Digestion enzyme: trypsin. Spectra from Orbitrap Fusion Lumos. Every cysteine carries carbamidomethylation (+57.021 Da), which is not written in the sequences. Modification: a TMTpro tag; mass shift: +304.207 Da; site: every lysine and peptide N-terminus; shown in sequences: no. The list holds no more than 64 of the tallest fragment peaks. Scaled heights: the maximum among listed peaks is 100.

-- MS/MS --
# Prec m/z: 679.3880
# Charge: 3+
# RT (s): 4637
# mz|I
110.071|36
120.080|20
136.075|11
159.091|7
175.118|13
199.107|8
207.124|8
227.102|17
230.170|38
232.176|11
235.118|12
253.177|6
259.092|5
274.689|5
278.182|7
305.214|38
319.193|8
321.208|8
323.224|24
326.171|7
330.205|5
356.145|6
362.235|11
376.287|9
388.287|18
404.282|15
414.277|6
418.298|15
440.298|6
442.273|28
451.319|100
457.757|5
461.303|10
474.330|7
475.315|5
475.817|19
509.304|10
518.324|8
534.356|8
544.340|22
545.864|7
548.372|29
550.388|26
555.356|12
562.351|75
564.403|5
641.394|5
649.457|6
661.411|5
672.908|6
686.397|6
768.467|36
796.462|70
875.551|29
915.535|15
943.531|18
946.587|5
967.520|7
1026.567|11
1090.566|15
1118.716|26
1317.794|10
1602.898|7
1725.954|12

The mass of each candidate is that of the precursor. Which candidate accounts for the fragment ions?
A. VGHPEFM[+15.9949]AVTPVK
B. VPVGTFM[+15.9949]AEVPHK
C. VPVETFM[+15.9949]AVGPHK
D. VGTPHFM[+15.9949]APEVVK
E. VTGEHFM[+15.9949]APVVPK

D, sequence VGTPHFM[+15.9949]APEVVK. The b and y ion matches total 4 for A, 2 for B, 2 for C, 11 for D and 5 for E.

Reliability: confident, 99%
Marked peaks:
m/z 110.071: imm H
m/z 120.080: imm F
m/z 199.107: internal-TP
m/z 207.124: internal-PH-CO
m/z 227.102: internal-PE
m/z 235.118: internal-PH
m/z 305.214: tag ion
m/z 326.171: internal-PEV
m/z 376.287: a1
m/z 404.282: b1
m/z 451.319: y1
m/z 461.303: b2
m/z 534.356: a3
m/z 544.340: b3-H2O
m/z 550.388: y2
m/z 562.351: b3
m/z 641.394: b4-H2O
m/z 649.457: y3
m/z 768.467: a5
m/z 796.462: b5
m/z 875.551: y5
m/z 915.535: a6
m/z 943.531: b6
m/z 946.587: y6
m/z 1026.567: b7-CH4SO
m/z 1090.566: b7